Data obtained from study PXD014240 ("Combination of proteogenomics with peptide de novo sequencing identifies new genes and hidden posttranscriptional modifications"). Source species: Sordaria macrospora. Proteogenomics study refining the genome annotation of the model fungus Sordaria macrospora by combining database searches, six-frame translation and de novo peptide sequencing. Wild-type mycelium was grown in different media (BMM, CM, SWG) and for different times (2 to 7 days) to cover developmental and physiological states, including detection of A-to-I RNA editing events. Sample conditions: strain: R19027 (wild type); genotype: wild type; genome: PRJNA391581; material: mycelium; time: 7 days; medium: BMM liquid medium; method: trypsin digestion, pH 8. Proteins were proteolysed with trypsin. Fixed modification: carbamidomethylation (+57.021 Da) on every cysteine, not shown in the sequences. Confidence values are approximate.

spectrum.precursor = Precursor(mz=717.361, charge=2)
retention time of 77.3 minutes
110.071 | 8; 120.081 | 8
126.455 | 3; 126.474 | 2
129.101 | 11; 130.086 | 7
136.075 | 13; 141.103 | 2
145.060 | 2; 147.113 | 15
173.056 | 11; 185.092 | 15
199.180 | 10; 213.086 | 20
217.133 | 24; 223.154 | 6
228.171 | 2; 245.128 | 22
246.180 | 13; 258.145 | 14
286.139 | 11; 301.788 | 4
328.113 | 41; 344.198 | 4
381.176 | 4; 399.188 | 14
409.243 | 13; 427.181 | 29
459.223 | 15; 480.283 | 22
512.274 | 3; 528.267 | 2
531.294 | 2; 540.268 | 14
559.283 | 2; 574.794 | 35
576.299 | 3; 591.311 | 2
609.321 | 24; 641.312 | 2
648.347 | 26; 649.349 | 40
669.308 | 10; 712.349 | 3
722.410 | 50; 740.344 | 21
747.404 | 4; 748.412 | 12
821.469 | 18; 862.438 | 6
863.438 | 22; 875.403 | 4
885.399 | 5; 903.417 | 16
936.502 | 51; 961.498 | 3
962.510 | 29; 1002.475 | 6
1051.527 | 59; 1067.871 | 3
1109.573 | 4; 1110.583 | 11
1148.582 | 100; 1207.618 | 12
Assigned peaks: 147.113 = y1+ +K, 246.180 = y2+ +V, 409.243 = y3+ +Y, 480.283 = y4+ +A, 609.321 = y5+ +E, 722.410 = y6+ +I, 821.469 = y7+ +V, 936.502 = y8+ +D, 1051.527 = y9+ +D, 1148.582 = y10+ +P, 574.794 = y10++, 173.056 = b2+ +DG, 286.139 = b3+ +L, 129.101 = y1-H2O+, 130.086 = y1-NH3+, 228.171 = y2-H2O+, 591.311 = y5-H2O+, 145.060 = a2+, 258.145 = a3+, 185.092 = int. PD-CO, 213.086 = int. PD, 328.113 = int. PDD, 427.181 = int. PDDV, 540.268 = int. PDDVI, 669.308 = int. PDDVIE, 136.075 = immonium Y
Suggested sequence: DGLPDDVIEAYVK
Conf.: 99%
Chemical formula: C64H100N14O23; Monoisotopic mass: 1432.7086 Da; Explained intensity: 62%; Protein match: Maf-like protein (SMACR_02861, A0A8S8ZX43); Organism: Sordaria macrospora; Precursor neutral mass: 1432.707 Da; Order not fixed by the main ion series: D1-G2